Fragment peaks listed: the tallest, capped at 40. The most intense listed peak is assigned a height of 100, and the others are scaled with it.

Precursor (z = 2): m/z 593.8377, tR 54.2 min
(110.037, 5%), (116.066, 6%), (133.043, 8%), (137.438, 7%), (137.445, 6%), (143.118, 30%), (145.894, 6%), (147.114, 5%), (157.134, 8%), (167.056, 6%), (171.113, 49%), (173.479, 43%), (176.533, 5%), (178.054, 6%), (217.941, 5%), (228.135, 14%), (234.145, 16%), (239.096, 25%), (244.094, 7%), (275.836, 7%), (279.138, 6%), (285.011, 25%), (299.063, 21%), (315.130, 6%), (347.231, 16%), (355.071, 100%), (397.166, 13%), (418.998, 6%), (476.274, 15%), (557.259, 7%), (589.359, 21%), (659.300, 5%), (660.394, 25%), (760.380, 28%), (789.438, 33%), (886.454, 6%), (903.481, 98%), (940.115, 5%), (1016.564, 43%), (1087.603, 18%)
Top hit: VAINEALELSK
Estimated probability: 99%
Could also be: none found
Formula: C52H91N13O18 | Theoretical neutral mass: 1185.6605 Da | Mass error: +0.3 ppm | Explained intensity: 53% | Source protein: Transcription antitermination protein NusB (nusB, Q72CT6) | Protein positions: 112-122 | Precursor neutral mass: 1185.661 Da | Residues whose order the peaks leave open: none
Fragment assignments: 147.11 (y1), 234.15 (y2), 347.23 (y3), 476.27 (y4), 589.36 (y5), 660.39 (y6), 789.44 (y7), 903.48 (y8), 1016.56 (y9), 1087.60 (y10), 171.11 (b2), 886.45 (y8-NH3), 143.12 (a2), 228.14 (int(IN)), 244.09 (int(NE)), 315.13 (int(NEA))

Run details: The material is from Nitratidesulfovibrio vulgaris str. Hildenborough. Recorded for this sample: strain: Hildenborough DSM 644; material: whole cell pellet; treatment: no sulfamethoxazole; dose: 0 µM; medium: hydrogen, acetate, sulfate; time: day 31, late stationary phase; extract: tryptic digest of crude extract. The peptides result from digestion with trypsin. Precursors were fragmented using HCD; instrument: Orbitrap Fusion.